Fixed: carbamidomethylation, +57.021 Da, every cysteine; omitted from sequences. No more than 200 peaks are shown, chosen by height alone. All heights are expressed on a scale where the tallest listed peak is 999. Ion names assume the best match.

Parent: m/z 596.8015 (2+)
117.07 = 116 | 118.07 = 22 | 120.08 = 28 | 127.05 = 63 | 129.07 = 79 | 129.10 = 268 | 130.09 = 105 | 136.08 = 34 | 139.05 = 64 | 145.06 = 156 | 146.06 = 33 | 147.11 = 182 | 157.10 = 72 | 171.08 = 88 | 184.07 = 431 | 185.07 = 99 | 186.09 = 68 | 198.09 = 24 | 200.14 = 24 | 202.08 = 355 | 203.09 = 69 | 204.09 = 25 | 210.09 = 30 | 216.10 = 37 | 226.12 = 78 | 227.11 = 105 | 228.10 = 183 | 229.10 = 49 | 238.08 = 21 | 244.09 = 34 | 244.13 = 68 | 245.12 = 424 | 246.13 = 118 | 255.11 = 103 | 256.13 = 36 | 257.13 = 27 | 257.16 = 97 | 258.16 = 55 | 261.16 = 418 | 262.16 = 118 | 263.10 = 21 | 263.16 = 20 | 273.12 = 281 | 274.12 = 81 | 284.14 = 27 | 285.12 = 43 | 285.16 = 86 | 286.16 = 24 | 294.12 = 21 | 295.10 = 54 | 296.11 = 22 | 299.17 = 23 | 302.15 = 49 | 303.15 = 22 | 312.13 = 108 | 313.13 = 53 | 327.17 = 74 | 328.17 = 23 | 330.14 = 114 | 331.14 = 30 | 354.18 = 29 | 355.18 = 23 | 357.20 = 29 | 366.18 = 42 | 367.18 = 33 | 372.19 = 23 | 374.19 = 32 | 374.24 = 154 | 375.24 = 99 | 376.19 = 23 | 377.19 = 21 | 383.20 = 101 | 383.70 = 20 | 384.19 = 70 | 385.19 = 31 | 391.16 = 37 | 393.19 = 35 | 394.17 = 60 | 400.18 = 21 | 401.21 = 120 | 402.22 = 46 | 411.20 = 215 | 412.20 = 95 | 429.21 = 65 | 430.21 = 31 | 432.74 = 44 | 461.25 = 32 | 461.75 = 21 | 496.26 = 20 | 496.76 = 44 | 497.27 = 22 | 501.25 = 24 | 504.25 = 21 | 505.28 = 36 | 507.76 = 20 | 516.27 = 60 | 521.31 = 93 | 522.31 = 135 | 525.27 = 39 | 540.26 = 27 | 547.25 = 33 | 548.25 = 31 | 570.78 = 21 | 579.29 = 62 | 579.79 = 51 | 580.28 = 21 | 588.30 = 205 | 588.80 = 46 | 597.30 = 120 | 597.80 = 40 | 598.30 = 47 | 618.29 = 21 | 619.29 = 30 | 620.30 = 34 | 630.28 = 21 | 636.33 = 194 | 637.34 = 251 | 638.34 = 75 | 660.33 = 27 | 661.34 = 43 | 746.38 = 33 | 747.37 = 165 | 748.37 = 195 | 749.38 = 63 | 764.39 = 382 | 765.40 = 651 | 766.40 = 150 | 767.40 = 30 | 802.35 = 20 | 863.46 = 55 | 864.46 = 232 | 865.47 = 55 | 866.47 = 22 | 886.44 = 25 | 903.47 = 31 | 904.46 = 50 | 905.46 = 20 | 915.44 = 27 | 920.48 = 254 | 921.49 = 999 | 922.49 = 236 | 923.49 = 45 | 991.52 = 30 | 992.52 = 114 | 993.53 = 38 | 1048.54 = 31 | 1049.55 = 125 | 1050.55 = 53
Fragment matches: 147.11 y1, 261.16 y2, 374.24 y3, 521.31 y4, 636.33 y5, 764.39 y6, 863.46 y7, 920.48 y8, 991.52 y9, 496.26 y9++, 1048.54 y10, 145.06 b2, 202.08 b3, 273.12 b4, 330.14 b5, 429.21 b6, 129.10 y1-H2O, 130.09 y1-NH3, 244.13 y2-NH3, 746.38 y6-H2O, 747.37 y6-NH3, 127.05 b2-H2O, 184.07 b3-H2O, 255.11 b4-H2O, 312.13 b5-H2O, 411.20 b6-H2O, 117.07 a2, 245.12 a4, 302.15 a5, 401.21 a6, 129.07 GA internal, 157.10 GV internal, 186.09 GAG internal, 198.09 SGA-H2O internal, 216.10 SGA internal, 244.09 QD internal, 263.10 DF internal, 285.16 GVQ internal, 376.19 DFL internal, 391.16 QDF internal, 400.18 GVQD internal, 504.25 QDFL internal, 120.08 imm. F, 118.07 a2 M+1, 146.06 b2 M+1, 185.07 b3-H2O M+1, 203.09 b3 M+1, 204.09 b3 M+2, 246.13 a4 M+1, 262.16 y2 M+1, 263.16 y2 M+2, 274.12 b4 M+1, 286.16 GVQ internal M+1, 303.15 a5 M+1, 313.13 b5-H2O M+1, 331.14 b5 M+1, 402.22 a6 M+1, 412.20 b6-H2O M+1, 430.21 b6 M+1
Peptide call: GSGAGVQDFLNK (0.99)
Elemental formula: C51H81N15O18 | Theoretical neutral mass: 1191.5884 Da | Matched intensity: 49% | Backbone bonds with an ion: 10 of 11 | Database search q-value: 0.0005 | Precursor neutral mass: 1191.588 Da

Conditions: Sample details: material: biological traces on historical clothing; extract: SDS-PAGE single band, trypsin digest. The digestion used trypsin. The instrument was Orbitrap Astral.